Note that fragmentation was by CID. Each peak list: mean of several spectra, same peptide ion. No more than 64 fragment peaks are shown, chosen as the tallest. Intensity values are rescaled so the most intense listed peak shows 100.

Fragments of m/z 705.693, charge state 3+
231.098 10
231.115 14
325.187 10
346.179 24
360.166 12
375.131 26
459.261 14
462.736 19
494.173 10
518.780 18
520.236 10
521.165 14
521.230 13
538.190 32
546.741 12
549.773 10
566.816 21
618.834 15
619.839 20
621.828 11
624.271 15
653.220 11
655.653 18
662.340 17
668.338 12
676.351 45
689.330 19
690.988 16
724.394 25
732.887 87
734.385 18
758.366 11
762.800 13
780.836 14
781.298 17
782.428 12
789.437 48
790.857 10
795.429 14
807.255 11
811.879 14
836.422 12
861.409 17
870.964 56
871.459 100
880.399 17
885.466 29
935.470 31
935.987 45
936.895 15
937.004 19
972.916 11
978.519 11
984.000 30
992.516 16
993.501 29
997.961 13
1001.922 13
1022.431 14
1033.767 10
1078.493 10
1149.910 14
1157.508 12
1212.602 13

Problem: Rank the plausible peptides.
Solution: MNEYLIDSLLHQQAIGNR, high, 99%

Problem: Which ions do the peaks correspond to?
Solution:
m/z 346.179: y3
m/z 375.131: b3
m/z 459.261: y4
m/z 518.780: y9(2+)
m/z 520.236: internal-NEYL
m/z 521.165: b4-17
m/z 538.190: b4
m/z 566.816: y10-17(2+)
m/z 618.834: y11(2+)
m/z 676.351: y12(2+)
m/z 724.394: y13-17(2+)
m/z 732.887: y13(2+)
m/z 789.437: y14(2+)
m/z 870.964: y15(2+)
m/z 871.459: y15(2+)+i
m/z 935.470: y16(2+)
m/z 935.987: y16(2+)+i
m/z 984.000: y17-17(2+)
m/z 992.516: y17(2+)

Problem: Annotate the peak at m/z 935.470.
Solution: Ion: y16(2+). m/z: 935.470. Corresponds to the last 16 residues (EYLIDSLLHQQAIGNR), charge 2+.